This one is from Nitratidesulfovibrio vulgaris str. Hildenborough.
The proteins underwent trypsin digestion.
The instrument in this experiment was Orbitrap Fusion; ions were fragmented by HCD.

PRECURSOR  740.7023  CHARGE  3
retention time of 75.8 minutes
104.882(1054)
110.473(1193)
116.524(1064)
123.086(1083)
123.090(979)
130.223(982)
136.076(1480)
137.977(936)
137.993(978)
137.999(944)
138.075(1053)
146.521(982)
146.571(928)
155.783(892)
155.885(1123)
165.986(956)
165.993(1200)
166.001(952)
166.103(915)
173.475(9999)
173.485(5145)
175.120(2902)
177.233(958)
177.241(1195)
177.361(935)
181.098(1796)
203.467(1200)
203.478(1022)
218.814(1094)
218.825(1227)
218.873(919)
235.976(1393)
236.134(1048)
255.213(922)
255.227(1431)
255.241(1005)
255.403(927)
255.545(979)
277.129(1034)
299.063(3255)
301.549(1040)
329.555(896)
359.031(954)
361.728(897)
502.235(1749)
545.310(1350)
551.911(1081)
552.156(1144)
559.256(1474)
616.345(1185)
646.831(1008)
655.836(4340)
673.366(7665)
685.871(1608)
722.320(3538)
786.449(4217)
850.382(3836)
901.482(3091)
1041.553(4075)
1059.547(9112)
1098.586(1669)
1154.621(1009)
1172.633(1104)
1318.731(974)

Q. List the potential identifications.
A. M(+15.99)PSAVGYQPTLGTDLGALQER, 99%

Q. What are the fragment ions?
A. 175.120: y1, 545.310: y4, 616.345: y5, 673.366: y6, 786.449: y7, 901.482: y8, 1059.547: y10, 1172.633: y11, 685.871: y13++, 502.235: b5, 559.256: b6, 722.320: b7, 850.382: b8, 1154.621: y11-H2O, 181.098: b2-CH4SO, 136.076: Imm-Y

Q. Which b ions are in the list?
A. b5, b6, b7 and b8.

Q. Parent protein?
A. ATP synthase subunit beta (atpD, Q72E04), residues 269 to 289.

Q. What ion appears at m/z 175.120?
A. m/z 175.120: y1, the last residue (R), charge 1+.